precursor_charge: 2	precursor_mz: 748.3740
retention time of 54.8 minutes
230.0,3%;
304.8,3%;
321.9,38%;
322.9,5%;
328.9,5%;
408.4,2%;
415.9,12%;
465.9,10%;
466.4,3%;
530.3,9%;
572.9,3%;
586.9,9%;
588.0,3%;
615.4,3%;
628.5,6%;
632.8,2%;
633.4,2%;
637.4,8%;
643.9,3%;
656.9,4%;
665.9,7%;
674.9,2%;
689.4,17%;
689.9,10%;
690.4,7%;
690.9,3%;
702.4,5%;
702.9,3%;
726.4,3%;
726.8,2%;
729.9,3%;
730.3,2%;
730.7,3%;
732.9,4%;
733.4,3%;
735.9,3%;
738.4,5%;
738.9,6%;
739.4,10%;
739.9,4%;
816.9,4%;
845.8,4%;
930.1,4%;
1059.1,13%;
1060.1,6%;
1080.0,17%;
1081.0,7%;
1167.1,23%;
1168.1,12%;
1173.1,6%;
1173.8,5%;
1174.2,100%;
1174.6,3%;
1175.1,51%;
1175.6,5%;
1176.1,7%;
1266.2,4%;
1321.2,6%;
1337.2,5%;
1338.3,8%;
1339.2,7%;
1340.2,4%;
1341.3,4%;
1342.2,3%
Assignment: [TMT6plex]-VSPGSC[Carbamidomethyl]LEDFR
Reliability: secure, 99%
Mods: a TMT 6/10/11-plex tag on the N-terminus and carbamidomethylation on C6; Monoisotopic mass: 1494.7340 Da; Precursor mass error: -0.3 ppm; Backbone bonds with an ion: 8 of 10; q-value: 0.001; Measured neutral mass: 1494.733 Da; Residues whose order the peaks leave open: P3-S5
Fragment annotation: 321.9 = y2, 1080.0 = y9, 1167.1 = y10, 328.9 = b1, 415.9 = b2, 656.9 = b5, 816.9 = b6, 930.1 = b7, 1059.1 = b8, 1174.2 = b9, 1321.2 = b10, 304.8 = y2-NH3, 1060.1 = b8 13C, 1081.0 = y9 13C, 1168.1 = y10 13C

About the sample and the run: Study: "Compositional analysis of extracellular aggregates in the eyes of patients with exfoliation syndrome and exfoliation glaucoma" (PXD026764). Species sampled: Homo sapiens. Experimental condition: material: lens capsule; fraction: 17% acetonitrile elution step. Proteins were cut into peptides with trypsin. MS/MS on Orbitrap Fusion, fragmentation by CID. Low-resolution MS/MS; allow 0.5 m/z on fragment masses.